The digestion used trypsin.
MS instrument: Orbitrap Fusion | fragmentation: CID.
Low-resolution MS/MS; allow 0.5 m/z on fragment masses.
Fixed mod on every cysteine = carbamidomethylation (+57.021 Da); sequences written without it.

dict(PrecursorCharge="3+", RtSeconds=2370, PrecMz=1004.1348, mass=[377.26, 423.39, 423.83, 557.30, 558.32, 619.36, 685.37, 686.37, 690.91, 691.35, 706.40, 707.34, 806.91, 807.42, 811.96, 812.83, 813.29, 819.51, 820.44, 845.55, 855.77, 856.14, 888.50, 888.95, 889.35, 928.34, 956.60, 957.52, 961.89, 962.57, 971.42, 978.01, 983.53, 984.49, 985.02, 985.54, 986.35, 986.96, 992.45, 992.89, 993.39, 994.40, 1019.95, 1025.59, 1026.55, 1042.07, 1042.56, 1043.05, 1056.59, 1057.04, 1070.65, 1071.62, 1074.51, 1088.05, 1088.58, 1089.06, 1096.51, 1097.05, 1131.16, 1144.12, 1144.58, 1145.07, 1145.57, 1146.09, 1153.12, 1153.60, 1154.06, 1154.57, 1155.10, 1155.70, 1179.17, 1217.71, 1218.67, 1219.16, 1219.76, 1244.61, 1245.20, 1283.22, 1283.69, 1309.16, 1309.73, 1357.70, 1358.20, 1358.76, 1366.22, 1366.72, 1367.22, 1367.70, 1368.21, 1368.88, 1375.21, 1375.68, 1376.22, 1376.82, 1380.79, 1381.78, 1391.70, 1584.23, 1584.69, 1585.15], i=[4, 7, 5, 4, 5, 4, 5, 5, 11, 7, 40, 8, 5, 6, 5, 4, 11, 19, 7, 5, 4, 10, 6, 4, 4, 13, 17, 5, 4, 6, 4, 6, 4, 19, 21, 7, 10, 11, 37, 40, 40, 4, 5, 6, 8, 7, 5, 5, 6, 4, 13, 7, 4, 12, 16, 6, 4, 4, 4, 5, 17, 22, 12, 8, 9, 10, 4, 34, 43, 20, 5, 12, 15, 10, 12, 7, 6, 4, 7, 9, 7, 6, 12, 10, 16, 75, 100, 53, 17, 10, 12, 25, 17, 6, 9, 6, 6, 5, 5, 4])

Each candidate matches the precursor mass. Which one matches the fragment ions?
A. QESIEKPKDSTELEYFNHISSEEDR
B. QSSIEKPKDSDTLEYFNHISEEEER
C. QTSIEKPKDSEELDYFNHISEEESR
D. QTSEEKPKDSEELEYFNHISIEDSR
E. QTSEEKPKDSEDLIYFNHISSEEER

D, i.e. QTSEEKPKDSEELEYFNHISIEDSR. b and y ions with a match: 11 for A, 3 for B, 6 for C, 21 for D and 8 for E.

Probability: 0.99
Ions assigned: 377.26 (y3), 557.30 (b5-H2O), 558.32 (b5-NH3), 619.36 (y5), 685.37 (b6-H2O), 690.91 (y11++), 706.40 (y6), 707.34 (y6 iso1), 811.96 (y13++), 819.51 (y7), 820.44 (y7 iso1), 856.14 (y21+++), 956.60 (y8), 957.52 (y8 iso1), 984.49 (y16++), 1025.59 (b9-H2O), 1026.55 (b9-NH3), 1042.07 (y17++), 1070.65 (y9), 1071.62 (y9 iso1), 1153.12 (b19++), 1154.57 (y19++), 1217.71 (y10), 1218.67 (y20++), 1283.22 (y21++), 1366.22 (b23-H2O++), 1375.21 (b23++), 1380.79 (y11), 1381.78 (y11 iso1)